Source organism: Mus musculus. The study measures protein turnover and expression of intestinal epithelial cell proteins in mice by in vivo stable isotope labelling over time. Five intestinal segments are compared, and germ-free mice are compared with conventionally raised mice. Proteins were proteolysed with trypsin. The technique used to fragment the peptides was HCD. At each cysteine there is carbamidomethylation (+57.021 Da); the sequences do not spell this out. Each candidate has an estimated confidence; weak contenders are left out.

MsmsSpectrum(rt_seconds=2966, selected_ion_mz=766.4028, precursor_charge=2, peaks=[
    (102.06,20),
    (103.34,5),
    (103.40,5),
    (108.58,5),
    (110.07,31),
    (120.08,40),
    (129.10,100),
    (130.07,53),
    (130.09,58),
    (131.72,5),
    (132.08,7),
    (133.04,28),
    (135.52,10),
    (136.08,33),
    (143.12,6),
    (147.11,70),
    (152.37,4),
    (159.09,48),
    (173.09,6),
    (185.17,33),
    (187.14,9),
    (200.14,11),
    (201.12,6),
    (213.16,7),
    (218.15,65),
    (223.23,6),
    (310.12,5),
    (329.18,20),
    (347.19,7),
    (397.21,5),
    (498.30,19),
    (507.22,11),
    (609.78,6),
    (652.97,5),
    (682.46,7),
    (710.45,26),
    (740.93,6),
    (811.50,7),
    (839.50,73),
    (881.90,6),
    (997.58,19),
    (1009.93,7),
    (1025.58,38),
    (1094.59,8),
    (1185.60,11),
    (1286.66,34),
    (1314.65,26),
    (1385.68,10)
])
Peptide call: LVERLVEWCEAK, probability 99%
Formula: C68H110N18O20S; Theoretical neutral mass: 1530.7864 Da; Matched intensity: 73%; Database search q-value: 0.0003; Neutral mass: 1530.791 Da
Explained peaks: {"147.11": "y1", "218.15": "y2", "347.19": "y3", "507.22": "y4", "213.16": "b2", "498.30": "b4", "710.45": "b6", "839.50": "b7", "1025.58": "b8", "1185.60": "b9", "1314.65": "b10", "1385.68": "b11", "129.10": "y1-H2O", "130.09": "y1-NH3", "200.14": "y2-H2O", "201.12": "y2-NH3", "329.18": "y3-H2O", "185.17": "a2", "682.46": "a6", "811.50": "a7", "997.58": "a8", "1286.66": "a10", "102.06": "imm E", "133.04": "imm C(cam)", "159.09": "imm W"}